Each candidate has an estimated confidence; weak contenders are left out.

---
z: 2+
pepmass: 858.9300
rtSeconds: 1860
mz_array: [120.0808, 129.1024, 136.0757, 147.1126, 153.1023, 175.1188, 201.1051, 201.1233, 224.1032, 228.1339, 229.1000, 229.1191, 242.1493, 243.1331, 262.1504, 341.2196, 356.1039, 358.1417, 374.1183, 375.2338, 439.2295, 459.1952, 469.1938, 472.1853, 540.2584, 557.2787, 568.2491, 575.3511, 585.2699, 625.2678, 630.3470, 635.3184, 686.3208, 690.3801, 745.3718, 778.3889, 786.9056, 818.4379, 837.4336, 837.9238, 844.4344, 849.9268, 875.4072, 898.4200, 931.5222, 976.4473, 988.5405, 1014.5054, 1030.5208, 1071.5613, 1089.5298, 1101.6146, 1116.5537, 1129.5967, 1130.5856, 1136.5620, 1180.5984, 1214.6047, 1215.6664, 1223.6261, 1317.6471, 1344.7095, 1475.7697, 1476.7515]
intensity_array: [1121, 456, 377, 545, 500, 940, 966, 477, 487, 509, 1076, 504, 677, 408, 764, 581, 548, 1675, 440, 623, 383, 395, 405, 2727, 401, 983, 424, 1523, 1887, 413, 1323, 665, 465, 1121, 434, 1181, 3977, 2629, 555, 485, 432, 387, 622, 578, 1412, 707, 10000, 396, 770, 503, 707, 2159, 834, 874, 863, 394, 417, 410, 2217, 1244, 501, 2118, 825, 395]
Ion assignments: y_1 +R at 175.1188 | y_2 +S at 262.1504 | y_3 +L at 375.2338 | y_5 +SL at 575.3511 | y_6 +D at 690.3801 | y_7 +Q at 818.4379 | y_8 +L at 931.5222 | y_9 +G at 988.5405 | y_10 +I at 1101.6146 | y_11 +N at 1215.6664 | y_12 +E at 1344.7095 | y_14 2+ +PM at 786.9056 | y_14-NH3 2+ at 778.3889 | b_2-H2O at 224.1032 | p-H2O 2+ at 849.9268 | int PM-CO at 201.1051 | int SL at 201.1233 | int NI at 228.1339 | int PM at 229.1000 | int LQ at 242.1493 | int PME at 358.1417 | int PMEN at 472.1853 | int PMENI at 585.2699
Likeliest peptide: [Carbamyl]-TPMENIGLQDSLLSR, near certain, 99%
Modified residues: carbamylation on the N-terminus
Precursor error: -3.4 ppm
Bonds covered: 12 of 14
Protein match: DNA replication licensing factor MCM3 (MCM3, P25205)
Precursor neutral mass: 1715.845 Da
Order not shown by the fragments: P2-M3, S11-L12

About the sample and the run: The sample is from Homo sapiens. The sample: run type: fraction series; strain: HEK293; material: cells; fraction: 03. Digestion enzyme: trypsin. Fragmentation was carried out by HCD.